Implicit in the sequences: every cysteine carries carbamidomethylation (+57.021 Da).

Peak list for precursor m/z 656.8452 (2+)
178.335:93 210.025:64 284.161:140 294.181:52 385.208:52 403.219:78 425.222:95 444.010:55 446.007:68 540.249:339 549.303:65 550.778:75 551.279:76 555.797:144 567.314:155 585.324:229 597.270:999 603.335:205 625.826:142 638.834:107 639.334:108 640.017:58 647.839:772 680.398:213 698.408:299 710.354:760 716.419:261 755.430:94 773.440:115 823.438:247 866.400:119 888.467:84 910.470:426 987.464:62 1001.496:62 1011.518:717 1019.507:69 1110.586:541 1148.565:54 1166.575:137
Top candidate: TTVTSLIGDMFK
Certainty: 0.99
Lower-ranked matches: nothing close
Modifications: none
Calculated monoisotopic mass: 1311.6744 Da
Share of listed intensity explained: 83%
Bond coverage: 10 of 11
Precursor neutral mass: 1311.676 Da
Order not fixed by the main ion series: none
Assigned peaks: [(294.18, "y2"), (425.22, "y3"), (540.25, "y4"), (597.27, "y5"), (710.35, "y6"), (823.44, "y7"), (910.47, "y8"), (1011.52, "y9"), (1110.59, "y10"), (555.80, "y10(2+)"), (403.22, "b4"), (603.34, "b6"), (716.42, "b7"), (773.44, "b8"), (888.47, "b9"), (1019.51, "b10"), (1166.58, "b11"), (284.16, "b3-18"), (385.21, "b4-18"), (585.32, "b6-18"), (698.41, "b7-18"), (755.43, "b8-18"), (1001.50, "b10-18"), (1148.57, "b11-18"), (647.84, "p-18(2+)")]

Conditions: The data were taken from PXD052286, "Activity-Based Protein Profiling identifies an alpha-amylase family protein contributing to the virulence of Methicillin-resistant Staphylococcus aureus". Derived from Staphylococcus aureus. Conditions of this sample: strain: USA300 JE2; material: cells; medium: tryptic soy agar with 100 mM MgCl2; time: 24 h growth; extract: streptavidin enrichment of probe-labelled proteins. Peptides were generated by digestion with trypsin. MS2 spectra: CID, acquired on LTQ Orbitrap.